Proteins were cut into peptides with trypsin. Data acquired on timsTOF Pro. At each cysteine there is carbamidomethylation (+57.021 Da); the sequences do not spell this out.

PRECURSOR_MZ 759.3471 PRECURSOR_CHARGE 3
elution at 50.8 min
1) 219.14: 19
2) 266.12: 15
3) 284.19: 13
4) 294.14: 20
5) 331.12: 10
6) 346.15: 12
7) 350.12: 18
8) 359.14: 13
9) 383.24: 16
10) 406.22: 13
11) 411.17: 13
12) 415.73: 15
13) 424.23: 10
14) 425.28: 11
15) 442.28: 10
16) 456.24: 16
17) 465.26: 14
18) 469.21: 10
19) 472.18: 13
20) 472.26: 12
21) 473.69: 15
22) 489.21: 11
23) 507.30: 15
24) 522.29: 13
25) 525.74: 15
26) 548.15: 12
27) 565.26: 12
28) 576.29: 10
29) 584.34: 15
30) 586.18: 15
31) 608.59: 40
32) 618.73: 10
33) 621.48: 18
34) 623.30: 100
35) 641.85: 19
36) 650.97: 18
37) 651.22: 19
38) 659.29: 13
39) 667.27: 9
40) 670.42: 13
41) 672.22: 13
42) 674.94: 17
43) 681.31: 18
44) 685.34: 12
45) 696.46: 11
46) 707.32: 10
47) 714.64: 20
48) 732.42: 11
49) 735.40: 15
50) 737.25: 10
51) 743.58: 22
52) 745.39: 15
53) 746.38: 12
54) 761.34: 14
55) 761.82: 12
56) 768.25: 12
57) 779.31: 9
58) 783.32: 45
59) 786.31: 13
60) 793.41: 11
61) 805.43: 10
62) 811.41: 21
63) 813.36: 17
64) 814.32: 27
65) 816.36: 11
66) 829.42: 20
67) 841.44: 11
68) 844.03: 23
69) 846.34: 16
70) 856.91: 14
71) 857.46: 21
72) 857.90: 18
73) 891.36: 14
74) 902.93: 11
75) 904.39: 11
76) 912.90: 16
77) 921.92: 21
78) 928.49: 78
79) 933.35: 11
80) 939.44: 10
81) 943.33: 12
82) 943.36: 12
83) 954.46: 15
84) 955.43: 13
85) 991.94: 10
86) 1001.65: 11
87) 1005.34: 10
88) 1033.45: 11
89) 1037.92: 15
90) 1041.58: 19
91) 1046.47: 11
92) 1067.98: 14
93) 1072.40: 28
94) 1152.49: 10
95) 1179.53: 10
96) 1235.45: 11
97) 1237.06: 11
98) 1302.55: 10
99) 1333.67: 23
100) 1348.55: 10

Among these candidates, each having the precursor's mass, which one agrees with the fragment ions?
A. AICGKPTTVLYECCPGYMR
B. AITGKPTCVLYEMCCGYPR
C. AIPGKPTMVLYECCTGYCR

A, namely AICGKPTTVLYECCPGYMR.

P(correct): 0.99
Annotation:
  623.30 y5
  928.49 b9
  783.32 y6
  1072.40 y8
  1333.67 b12
  811.41 b8-H2O
  829.42 b8
  1041.58 b10
  456.24 b9-NH3++
  472.18 y7++
  346.15 int. CGK
  943.36 y7
  816.36 y13-H2O++
  1046.47 y17++
  1235.45 y9
  469.21 y3
  1348.55 y10